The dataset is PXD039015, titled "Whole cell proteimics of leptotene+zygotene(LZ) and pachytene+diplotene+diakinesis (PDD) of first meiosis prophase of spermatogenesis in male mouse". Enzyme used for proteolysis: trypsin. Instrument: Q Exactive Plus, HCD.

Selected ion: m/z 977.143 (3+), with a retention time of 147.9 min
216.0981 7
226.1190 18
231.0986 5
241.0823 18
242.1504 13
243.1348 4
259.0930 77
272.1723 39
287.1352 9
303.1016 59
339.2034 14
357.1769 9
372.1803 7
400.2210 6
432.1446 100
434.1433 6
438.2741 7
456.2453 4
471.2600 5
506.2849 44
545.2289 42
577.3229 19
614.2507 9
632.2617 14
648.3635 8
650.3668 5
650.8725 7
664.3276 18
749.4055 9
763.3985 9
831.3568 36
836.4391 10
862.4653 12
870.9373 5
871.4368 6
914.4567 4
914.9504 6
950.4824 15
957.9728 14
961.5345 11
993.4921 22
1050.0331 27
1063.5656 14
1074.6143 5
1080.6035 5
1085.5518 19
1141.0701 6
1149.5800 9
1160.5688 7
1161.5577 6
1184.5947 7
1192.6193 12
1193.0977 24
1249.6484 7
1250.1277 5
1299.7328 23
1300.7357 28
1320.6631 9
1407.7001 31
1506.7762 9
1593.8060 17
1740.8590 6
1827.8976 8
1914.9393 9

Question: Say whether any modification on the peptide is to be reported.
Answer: Yes, record acetylation on the N-terminus.

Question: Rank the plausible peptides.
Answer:
1. (ac)-MEELSQALASSFSVSQELNSTAAPHPR | near certain

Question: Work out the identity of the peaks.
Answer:
y2 +PR 272.1723
y4 +PH 506.2849
y5 +A 577.3229
y6 +A 648.3635
y7 +T 749.4055
y8 +S 836.4391
y9 +N 950.4824
y10 +L 1063.5656
y11 +E 1192.6193
y12 +Q 1320.6631
y13 +S 1407.7001
y14 +V 1506.7762
y15 +S 1593.8060
y16 +F 1740.8590
y16²⁺ 870.9373
y17 +S 1827.8976
y17²⁺ 914.4567
y18 +S 1914.9393
y18²⁺ 957.9728
y19²⁺ +A 993.4921
y20²⁺ +L 1050.0331
y21²⁺ +A 1085.5518
y22²⁺ +Q 1149.5800
y23²⁺ +S 1193.0977
y24²⁺ +L 1249.6484
b2 +(ac)-ME 303.1016
b3 +E 432.1446
b4 +L 545.2289
b5 +S 632.2617
b7 +QA 831.3568
y22-NH3²⁺ 1141.0701
y23-NH3²⁺ 1184.5947
b5-H2O 614.2507
internal-SQ 216.0981
internal-EE-CO 231.0986
internal-EE-H2O 241.0823
internal-EL 243.1348
internal-EE 259.0930
internal-SQA 287.1352
internal-EEL 372.1803
internal-LSQA 400.2210
y16²⁺ M+1 871.4368
y17²⁺ M+1 914.9504
Further peaks fit a co-eluting peptide: LQDVFNTVGADIIQLPQIVVVGTQSSGK/3 at m/z 976.21, with b2 242.1504, b3 357.1769, b4 456.2453, y7 664.3276, y8 763.3985, y9 862.4653, y10 961.5345, y11 1074.6143, b11 1160.5688, y13 1299.7328